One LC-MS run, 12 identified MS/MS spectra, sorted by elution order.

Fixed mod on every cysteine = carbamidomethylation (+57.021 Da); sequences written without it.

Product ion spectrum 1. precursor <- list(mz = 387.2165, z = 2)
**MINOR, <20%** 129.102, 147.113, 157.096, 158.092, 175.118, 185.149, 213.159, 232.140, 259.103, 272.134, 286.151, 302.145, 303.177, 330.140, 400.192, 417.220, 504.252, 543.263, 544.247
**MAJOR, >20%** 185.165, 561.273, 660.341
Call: IVGSNAGR
Confidence: firm
Modifications: none
Share of listed intensity explained: 99%
Marked peaks: y6+ at 561.273 | a2+ at 185.165 | y7+ at 660.341 | b2+ at 213.159 | y5+ at 504.252 | y6-H2O+ at 543.263 | y1+ at 175.118 | y6-NH3+ at 544.247 | y4+ at 417.220 | int(VG-CO) at 129.102 | y1-NH3+ at 158.092 | int(GSNA) at 330.140 | y3+ at 303.177 | y3-NH3+ at 286.151 | int(GSN) at 259.103 | y4-NH3+ at 400.192 | int(VG) at 157.096 | y2+ at 232.140 | y6-H2O++ at 272.134

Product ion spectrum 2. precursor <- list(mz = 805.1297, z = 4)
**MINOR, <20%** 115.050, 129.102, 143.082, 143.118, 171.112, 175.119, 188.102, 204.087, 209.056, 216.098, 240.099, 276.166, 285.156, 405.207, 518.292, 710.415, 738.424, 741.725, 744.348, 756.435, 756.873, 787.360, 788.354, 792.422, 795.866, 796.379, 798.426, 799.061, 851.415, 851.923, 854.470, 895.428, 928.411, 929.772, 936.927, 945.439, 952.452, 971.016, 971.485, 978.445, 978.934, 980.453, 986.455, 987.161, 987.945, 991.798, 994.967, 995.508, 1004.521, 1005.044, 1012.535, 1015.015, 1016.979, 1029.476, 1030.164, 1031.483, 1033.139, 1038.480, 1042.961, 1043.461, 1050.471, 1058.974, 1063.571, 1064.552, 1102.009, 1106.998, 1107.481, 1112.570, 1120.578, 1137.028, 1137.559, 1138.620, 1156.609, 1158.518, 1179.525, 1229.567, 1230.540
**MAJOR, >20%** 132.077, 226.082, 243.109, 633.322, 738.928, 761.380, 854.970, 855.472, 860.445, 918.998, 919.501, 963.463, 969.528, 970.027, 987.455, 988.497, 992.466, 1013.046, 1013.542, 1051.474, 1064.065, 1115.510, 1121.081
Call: NQSTGTREAPDTAEREETQQQVQDLETR
Confidence: firm
Modifications: none
Share of listed intensity explained: 40%
Marked peaks: y26+++ at 992.466 | y6+ at 761.380 | y7+ at 860.445 | b2+ at 243.109 | y5+ at 633.322 | b19++ at 1051.474 | b20++ at 1115.510 | y25+++ at 963.463 | b18++ at 987.455 | b2-NH3+ at 226.082 | y8+ at 988.497 | y4+ at 518.292 | b21++ at 1179.525 | y19++ at 1137.028 | y6-NH3+ at 744.348 | y2+ at 276.166 | y1+ at 175.119 | b9+ at 945.439 | b19-NH3++ iso1 at 1043.461 | y24+++ at 929.772 | y8-NH3+ at 971.485 | b19-NH3++ at 1042.961 | b9-NH3+ at 928.411 | y16++ at 980.453 | b18-NH3++ at 978.934 | b17++ at 936.927 | b20-NH3++ at 1106.998 | y3+ at 405.207 | b18-H2O++ at 978.445

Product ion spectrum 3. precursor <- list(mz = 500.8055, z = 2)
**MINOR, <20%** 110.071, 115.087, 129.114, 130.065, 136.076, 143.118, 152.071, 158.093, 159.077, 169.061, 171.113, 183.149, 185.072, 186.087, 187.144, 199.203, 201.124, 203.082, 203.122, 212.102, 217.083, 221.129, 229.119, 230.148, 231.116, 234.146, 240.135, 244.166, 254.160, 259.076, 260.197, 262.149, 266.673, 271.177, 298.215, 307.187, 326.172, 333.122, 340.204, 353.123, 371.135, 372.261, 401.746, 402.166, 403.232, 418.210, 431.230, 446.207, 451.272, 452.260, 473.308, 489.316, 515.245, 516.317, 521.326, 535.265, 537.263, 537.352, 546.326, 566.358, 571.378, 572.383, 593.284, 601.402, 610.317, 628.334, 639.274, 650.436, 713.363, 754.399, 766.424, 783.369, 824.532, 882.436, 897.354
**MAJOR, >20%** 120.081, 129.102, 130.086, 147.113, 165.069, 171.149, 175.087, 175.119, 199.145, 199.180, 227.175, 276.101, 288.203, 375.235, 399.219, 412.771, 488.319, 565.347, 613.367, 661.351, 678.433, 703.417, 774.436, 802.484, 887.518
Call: ILLDSAQLK
Confidence: firm
Modifications: none
Share of listed intensity explained: 28%
Marked peaks: y7+ at 774.436 | a2+ at 199.180 | y1+ at 147.113 | y1-H2O+ at 129.102 | y1-NH3+ at 130.086 | b2+ at 227.175 | y6+ at 661.351 | y8+ at 887.518 | y5+ at 546.326 | y2+ at 260.197 | y4++ at 230.148
Probably co-isolated: M[+15.9949]QGILDPRPTIIK [z=3] - b2+ at 276.101 | b3+ at 333.122 | b4+ at 446.207 | y5+ at 571.378 | y7+ at 824.532

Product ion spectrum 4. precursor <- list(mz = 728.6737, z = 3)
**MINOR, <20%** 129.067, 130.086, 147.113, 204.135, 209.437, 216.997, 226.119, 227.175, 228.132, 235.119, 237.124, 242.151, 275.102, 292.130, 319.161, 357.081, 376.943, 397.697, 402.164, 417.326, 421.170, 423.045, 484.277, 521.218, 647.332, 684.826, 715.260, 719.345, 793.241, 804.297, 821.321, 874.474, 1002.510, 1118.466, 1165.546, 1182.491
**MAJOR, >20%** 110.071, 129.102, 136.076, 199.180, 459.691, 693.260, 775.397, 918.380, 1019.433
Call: ILQEYQVQYTPQGDSDDGK
Confidence: firm
Modifications: none
Share of listed intensity explained: 76%
Marked peaks: y9+ at 918.380 | Imm-Y at 136.076 | y9++ at 459.691 | y7+ at 693.260 | y1-H2O+ at 129.102 | a2+ at 199.180 | y10+ at 1019.433 | b6+ at 775.397 | y1+ at 147.113 | b2+ at 227.175 | y2+ at 204.135 | y11+ at 1182.491 | y8-NH3+ at 804.297 | b7+ at 874.474 | int(QV) at 228.132 | int(LQ) at 242.151 | b8+ at 1002.510 | int(PQ) at 226.119 | int(QEY) at 421.170 | b5+ at 647.332 | y3+ at 319.161 | y8-H2O++ at 402.164 | int(YQ) at 292.130 | y8+ at 821.321 | y5+ at 521.218 | b4+ at 484.277 | y1-NH3+ at 130.086

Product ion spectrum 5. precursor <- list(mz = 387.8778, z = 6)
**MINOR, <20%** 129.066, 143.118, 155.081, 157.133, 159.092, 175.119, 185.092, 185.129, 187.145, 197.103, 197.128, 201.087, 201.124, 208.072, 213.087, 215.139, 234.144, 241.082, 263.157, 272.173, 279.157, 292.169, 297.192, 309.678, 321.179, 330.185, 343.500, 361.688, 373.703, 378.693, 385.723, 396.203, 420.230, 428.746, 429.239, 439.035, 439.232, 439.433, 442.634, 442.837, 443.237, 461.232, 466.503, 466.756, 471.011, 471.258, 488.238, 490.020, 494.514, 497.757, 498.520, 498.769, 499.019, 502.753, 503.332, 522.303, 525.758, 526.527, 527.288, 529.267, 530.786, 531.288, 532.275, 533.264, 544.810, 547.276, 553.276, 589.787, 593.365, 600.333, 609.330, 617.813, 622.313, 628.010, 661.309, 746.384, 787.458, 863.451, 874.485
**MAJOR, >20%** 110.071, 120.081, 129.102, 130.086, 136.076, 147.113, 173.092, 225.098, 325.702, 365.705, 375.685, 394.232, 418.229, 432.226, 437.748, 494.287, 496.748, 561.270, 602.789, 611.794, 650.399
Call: LAEQHRQIEETLSHFRLSK
Confidence: firm
Modifications: none
Share of listed intensity explained: 54%
Marked peaks: y7++ at 437.748 | Imm-H at 110.071 | y6++ at 394.232 | y5+ at 650.399 | b5-H2O+ at 561.270 | y1-H2O+ at 129.102 | Imm-F at 120.081 | y1+ at 147.113 | int(AE-CO) at 173.092 | y8++ at 494.287 | int(SH) at 225.098 | y1-NH3+ at 130.086 | b7++ at 432.226 | y5++ at 325.702 | int(TLSH) at 439.232 | y6+++ at 263.157 | int(TL-CO) at 187.145 | int(AE) at 201.087 | a2+ at 157.133 | y7+++ at 292.169 | y7+ at 874.485 | y7-H2O++ at 428.746 | y6+ at 787.458 | y9++ at 544.810 | int(TL) at 215.139 | y7-NH3++ at 429.239 | int(SH-CO) at 197.103 | y10++ at 609.330 | y4+ at 503.332 | b2+ at 185.129 | y2+ at 234.144 | b10++ at 617.813 | y10-H2O++ at 600.333 | y6-NH3++ at 385.723 | int(LS) at 201.124 | int(TL-H2O) at 197.128 | b7+ at 863.451

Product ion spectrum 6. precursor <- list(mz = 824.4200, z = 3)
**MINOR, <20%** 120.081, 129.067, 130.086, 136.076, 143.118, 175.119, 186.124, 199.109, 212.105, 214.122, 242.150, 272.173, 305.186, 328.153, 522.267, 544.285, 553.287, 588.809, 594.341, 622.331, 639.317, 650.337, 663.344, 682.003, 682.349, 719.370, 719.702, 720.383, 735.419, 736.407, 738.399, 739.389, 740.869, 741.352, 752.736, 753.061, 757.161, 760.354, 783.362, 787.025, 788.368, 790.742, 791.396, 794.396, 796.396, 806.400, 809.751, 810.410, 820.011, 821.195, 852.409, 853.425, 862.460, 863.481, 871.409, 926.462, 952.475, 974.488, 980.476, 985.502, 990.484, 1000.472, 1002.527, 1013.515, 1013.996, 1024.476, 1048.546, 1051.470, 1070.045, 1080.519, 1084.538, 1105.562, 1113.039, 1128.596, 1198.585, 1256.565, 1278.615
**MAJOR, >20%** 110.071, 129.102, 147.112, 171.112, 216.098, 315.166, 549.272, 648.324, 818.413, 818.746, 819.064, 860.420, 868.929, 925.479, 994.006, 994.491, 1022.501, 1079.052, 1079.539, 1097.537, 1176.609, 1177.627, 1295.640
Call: TNVLGHLQQGGAPTPFDRNYGTK
Confidence: firm
Modifications: none
Share of listed intensity explained: 71%
Marked peaks: b2+ at 216.098 | y19++ at 1022.501 | y9+ at 1097.537 | y1-H2O+ at 129.102 | y11++ at 648.324 | b3+ at 315.166 | y11+ at 1295.640 | b12+ at 1176.609 | precursor-NH3+++ at 818.746 | y20++ at 1079.052 | y9++ at 549.272 | y9-H2O+ at 1079.539 | Imm-H at 110.071 | y17++ at 925.479 | y1+ at 147.112 | int(LG) at 171.112 | y18++ at 994.006 | precursor-H2O+++ at 818.413 | y16++ at 868.929 | y16-NH3++ at 860.420 | y6+ at 738.399 | y21++ at 1128.596 | y14++ at 740.869 | b7+ at 735.419 | b11+ at 1105.562 | b6+ at 622.331 | int(LG-CO) at 143.118 | y10+ at 1198.585 | y20+++ at 719.702 | y20-H2O++ at 1070.045 | b9-NH3+ at 974.488 | Imm-Y at 136.076 | b10+ at 1048.546 | y1-NH3+ at 130.086 | y22+++ at 790.742 | b8+ at 863.481 | int(LQ) at 242.150 | int(PT) at 199.109 | Imm-F at 120.081 | b11++ at 553.287 | y19-NH3++ at 1013.996 | y7+ at 853.425 | y8+ at 1000.472 | int(GA) at 129.067 | b12++ at 588.809 | y9-NH3+ at 1080.519 | b11-H2O++ at 544.285 | y11-NH3+ at 1278.615 | y6-H2O+ at 720.383 | y3+ at 305.186 | y11-H2O++ at 639.317 | y19-H2O++ at 1013.515

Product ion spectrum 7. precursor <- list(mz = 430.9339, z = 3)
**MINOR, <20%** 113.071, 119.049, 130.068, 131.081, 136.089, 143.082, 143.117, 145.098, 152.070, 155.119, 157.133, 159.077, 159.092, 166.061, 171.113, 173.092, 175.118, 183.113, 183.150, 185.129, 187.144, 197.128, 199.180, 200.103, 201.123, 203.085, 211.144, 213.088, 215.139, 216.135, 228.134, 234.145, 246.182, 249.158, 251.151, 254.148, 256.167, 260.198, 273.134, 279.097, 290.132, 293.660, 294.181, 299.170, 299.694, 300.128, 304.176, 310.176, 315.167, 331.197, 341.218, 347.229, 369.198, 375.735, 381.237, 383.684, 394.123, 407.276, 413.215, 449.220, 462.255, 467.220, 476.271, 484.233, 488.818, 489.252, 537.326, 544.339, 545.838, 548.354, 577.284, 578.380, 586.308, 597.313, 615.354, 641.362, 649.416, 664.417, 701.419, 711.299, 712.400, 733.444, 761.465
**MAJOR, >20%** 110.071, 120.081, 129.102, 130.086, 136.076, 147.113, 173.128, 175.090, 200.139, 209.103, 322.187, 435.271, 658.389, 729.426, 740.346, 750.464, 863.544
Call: SLNILTAFRKK
Confidence: firm
Modifications: none
Share of listed intensity explained: 30%
Marked peaks: a2+ at 173.128 | y1+ at 147.113 | y1-H2O+ at 129.102 | y7+ at 863.544 | y6+ at 750.464 | Imm-F at 120.081 | y1-NH3+ at 130.086 | b2+ at 201.123 | y9++ at 545.838 | y5+ at 649.416 | b2-H2O+ at 183.113 | y6++ at 375.735 | y8++ at 488.818 | y9-NH3++ at 537.326 | y4+ at 578.380 | b3+ at 315.167 | int(LNI) at 341.218 | y6-NH3+ at 733.444
Probably co-isolated: HALIIYDDLSK [z=3] - b2+ at 209.103 | y2+ at 234.145 | b3+ at 322.187 | y3+ at 347.229 | b4+ at 435.271 | y4+ at 462.255 | b5+ at 548.354 | y5+ at 577.284 | y6+ at 740.346

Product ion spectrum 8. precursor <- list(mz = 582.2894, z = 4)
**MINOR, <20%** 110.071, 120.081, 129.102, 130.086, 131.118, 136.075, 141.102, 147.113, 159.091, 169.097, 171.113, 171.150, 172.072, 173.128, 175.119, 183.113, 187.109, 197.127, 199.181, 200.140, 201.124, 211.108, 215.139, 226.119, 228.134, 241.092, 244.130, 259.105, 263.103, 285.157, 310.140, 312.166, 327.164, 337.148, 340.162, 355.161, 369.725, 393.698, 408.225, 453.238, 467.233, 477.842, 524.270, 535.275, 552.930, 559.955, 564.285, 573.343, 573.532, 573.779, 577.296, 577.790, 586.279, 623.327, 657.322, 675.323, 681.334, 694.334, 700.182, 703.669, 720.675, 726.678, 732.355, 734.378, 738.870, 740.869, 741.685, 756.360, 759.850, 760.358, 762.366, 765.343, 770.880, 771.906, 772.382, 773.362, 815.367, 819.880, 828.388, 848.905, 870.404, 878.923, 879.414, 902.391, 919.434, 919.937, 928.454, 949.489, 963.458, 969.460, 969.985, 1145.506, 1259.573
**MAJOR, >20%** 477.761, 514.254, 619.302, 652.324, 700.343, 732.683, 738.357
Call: LNGSVVTDGEREDSERFFIR
Confidence: firm
Modifications: none
Share of listed intensity explained: 66%
Marked peaks: y18+++ at 700.343 | y19+++ at 738.357 | y15+++ at 619.302 | y16+++ at 652.324 | y12+++ at 514.254 | y7++ at 477.761 | y17+++ at 681.334 | y14+++ at 586.279 | y14-NH3++ at 870.404 | int(VT-H2O) at 183.113 | y1+ at 175.119 | Imm-F at 120.081 | b2+ at 228.134 | y15-NH3++ at 919.937 | b2-NH3+ at 211.108 | y12-NH3++ at 762.366 | y12++ at 770.880 | y14++ at 878.923 | int(VT-CO) at 173.128 | y15++ at 928.454 | a2+ at 200.140 | int(NG) at 172.072 | y8++ at 535.275 | y13-NH3++ at 819.880 | int(GSV-H2O) at 226.119 | y5++ at 369.725 | int(VT) at 201.124 | int(GSV) at 244.130 | y13++ at 828.388 | int(NGS-H2O) at 241.092 | int(SV-H2O) at 169.097 | int(NGS) at 259.105 | b3+ at 285.157 | b4-NH3+ at 355.161 | precursor-H2O++++ at 577.790 | int(SV) at 187.109 | int(FFI) at 408.225

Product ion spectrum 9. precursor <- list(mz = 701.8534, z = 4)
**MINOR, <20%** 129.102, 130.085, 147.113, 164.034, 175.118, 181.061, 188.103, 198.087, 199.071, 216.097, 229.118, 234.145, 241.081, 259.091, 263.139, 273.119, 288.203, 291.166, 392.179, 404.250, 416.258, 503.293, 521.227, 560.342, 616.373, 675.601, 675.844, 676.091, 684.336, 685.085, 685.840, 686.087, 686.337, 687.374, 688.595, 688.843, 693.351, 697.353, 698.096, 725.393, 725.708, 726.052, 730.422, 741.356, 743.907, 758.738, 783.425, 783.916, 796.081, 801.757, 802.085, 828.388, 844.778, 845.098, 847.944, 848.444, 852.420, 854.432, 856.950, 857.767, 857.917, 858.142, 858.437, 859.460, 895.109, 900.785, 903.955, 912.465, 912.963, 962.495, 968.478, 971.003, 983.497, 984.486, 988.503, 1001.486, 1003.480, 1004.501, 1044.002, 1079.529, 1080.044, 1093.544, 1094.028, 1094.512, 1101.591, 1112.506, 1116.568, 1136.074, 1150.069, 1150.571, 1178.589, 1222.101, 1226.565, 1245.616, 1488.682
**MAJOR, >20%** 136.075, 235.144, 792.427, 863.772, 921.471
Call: SQGEEVDFARAERQHELYVGVLGSK
Confidence: good
Modifications: none
Share of listed intensity explained: 28%
Marked peaks: y23+++ at 863.772 | Imm-Y at 136.075 | b2+ at 216.097 | y21+++ iso1 at 802.085 | y21+++ at 801.757 | y18+++ at 687.374 | y3+ at 291.166 | y20+++ at 758.738 | y1+ at 147.113 | y1-H2O+ at 129.102 | y4+ at 404.250 | b2-NH3+ at 199.071 | y19+++ at 725.708 | precursor-H2O++++ at 697.353 | y2+ at 234.145 | a2+ at 188.103 | b23+++ at 857.767 | b3+ at 273.119 | y1-NH3+ at 130.085 | b2-H2O+ at 198.087 | y6+ at 560.342
Probably co-isolated: YVEEPRTQLEENISQLR [z=3] - y1+ at 175.118 | b2+ at 263.139 | y2+ at 288.203 | b3+ at 392.179 | y4+ at 503.293 | b4+ at 521.227 | y5+ at 616.373 | y6+ at 730.422 | y7+ at 859.460 | y8+ at 988.503 | b8+ at 1003.480 | y9+ at 1101.591 | b9+ at 1116.568 | b10+ at 1245.616

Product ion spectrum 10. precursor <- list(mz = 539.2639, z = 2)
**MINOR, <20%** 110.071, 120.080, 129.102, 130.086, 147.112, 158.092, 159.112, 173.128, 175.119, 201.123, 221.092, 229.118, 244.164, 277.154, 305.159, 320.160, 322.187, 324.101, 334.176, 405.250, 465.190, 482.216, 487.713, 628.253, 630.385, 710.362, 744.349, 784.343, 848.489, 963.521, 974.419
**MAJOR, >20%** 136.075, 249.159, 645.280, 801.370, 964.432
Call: LYGVYCFR
Confidence: firm
Modifications: only the fixed ones
Share of listed intensity explained: 90%
Marked peaks: y6+ at 801.370 | Imm-Y at 136.075 | a2+ at 249.159 | y7+ at 964.432 | y4+ at 645.280 | b3+ at 334.176 | b2+ at 277.154 | y5+ at 744.349 | y1+ at 175.119 | y3+ at 482.216 | Imm-F at 120.080 | int(YG) at 221.092 | y3-NH3+ at 465.190 | y6-NH3+ at 784.343 | y4-NH3+ at 628.253 | y2-NH3+ at 305.159 | int(YGV) at 320.160 | y2+ at 322.187 | int(YC) at 324.101 | y1-NH3+ at 158.092

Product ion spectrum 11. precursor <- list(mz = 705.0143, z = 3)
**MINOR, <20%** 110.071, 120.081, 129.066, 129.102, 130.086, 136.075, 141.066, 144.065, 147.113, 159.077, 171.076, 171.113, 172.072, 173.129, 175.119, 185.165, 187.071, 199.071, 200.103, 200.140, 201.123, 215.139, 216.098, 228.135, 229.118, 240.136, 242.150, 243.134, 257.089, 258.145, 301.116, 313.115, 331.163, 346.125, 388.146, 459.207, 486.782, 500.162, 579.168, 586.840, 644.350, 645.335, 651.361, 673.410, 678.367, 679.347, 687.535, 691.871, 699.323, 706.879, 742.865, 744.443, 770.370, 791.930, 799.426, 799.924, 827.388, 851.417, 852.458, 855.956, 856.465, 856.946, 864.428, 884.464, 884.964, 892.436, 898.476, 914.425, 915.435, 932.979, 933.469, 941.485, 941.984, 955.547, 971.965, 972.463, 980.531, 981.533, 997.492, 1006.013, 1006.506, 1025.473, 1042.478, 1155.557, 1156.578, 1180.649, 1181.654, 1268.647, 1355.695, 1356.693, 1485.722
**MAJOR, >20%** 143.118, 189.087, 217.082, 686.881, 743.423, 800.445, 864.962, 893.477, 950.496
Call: AVSEEIESILQSGHLDEEK
Confidence: good
Modifications: none
Share of listed intensity explained: 16%
Marked peaks: a2+ at 143.118 | b2+ at 171.113 | y1-H2O+ at 129.102 | y1+ at 147.113 | y10+ at 1155.557 | Imm-H at 110.071 | y17++ iso1 at 972.463 | y8+ iso1 at 915.435 | y9+ at 1042.478 | y8+ at 914.425 | y7+ at 827.388 | b3+ at 258.145 | y1-NH3+ at 130.086 | y6+ at 770.370 | y13++ at 742.865 | y11+ at 1268.647 | y17++ at 971.965 | b3-H2O+ at 240.136

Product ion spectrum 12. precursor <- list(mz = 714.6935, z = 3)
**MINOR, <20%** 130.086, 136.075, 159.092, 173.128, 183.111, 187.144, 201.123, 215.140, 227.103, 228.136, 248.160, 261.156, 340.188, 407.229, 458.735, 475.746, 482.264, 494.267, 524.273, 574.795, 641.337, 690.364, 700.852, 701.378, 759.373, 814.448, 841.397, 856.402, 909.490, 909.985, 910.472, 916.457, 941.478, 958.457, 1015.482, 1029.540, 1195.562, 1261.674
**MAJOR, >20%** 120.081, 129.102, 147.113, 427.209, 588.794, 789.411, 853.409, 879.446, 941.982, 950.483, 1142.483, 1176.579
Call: [+42.0106]-AFPHRLDAPELPDFSM[+15.9949]LK
Confidence: firm
Modifications: acetylation on the N-terminus and oxidation on M16
Share of listed intensity explained: 63%
Marked peaks: Imm-F at 120.081 | y7+ at 853.409 | y7-CH4SO+ at 789.411 | y16++ iso1 at 941.982 | y7++ at 427.209 | y1-H2O+ at 129.102 | b10++ at 588.794 | b7+ at 879.446 | b8+ at 950.483 | b10+ at 1176.579 | y1+ at 147.113 | b8++ at 475.746 | y16++ at 941.478 | int(PE) at 227.103 | y1-NH3+ at 130.086 | int(PHRLDA) at 690.364 | y5+ at 641.337 | y3+ at 407.229 | int(PEL) at 340.188 | b9-H2O+ at 1029.540 | b9++ at 524.273 | y4+ at 494.267

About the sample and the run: Species in the dataset: Homo sapiens and Mus musculus. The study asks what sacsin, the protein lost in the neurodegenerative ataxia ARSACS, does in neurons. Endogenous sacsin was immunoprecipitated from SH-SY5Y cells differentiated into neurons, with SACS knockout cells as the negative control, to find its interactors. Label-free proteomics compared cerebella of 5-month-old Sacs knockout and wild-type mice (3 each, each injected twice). The digesting enzyme was trypsin. Ions fragmented via HCD.